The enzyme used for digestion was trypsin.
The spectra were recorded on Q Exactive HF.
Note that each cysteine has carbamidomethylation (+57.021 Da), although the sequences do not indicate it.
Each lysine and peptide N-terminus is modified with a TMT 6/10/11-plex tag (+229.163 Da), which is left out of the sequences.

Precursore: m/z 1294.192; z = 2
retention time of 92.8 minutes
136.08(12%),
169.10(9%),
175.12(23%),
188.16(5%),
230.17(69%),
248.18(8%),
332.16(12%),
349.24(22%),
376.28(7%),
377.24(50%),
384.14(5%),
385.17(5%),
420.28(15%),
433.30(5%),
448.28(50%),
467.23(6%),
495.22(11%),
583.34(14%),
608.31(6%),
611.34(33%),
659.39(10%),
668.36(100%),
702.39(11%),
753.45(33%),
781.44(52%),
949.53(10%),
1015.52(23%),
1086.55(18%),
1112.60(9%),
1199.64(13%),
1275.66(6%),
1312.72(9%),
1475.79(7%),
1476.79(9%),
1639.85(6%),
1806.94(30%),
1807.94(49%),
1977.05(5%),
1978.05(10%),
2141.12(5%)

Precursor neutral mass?
By the relation M = (m/z − 1.00728) × 2, M is 2586.369 Da.

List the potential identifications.
1) FAYGLPAYYIIAPSEASANLAR, 99%

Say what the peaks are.
Y immonium at 136.08, internal PA at 169.10, y1 at 175.12, whole tag at 230.17, internal PAY at 332.16, a1 at 349.24, b1 at 377.24, internal APSE at 385.17, a2 at 420.28, b2 at 448.28, internal PAYY at 495.22, a3 at 583.34, internal PAYYI at 608.31, b3 at 611.34, b4 at 668.36, y7 at 702.39, a5 at 753.45, b5 at 781.44, b7 at 949.53, y10 at 1015.52, y11 at 1086.55, b8 at 1112.60, y12 at 1199.64, b9 at 1275.66, y13 at 1312.72, y14 at 1475.79, y14 isotope at 1476.79, y17 at 1806.94, y17 isotope at 1807.94, y19 at 1977.05, y19 isotope at 1978.05

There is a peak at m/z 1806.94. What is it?
At m/z 1806.94 the ion is y17, which denotes the last 17 residues (PAYYIIAPSEASANLAR), charge 1+.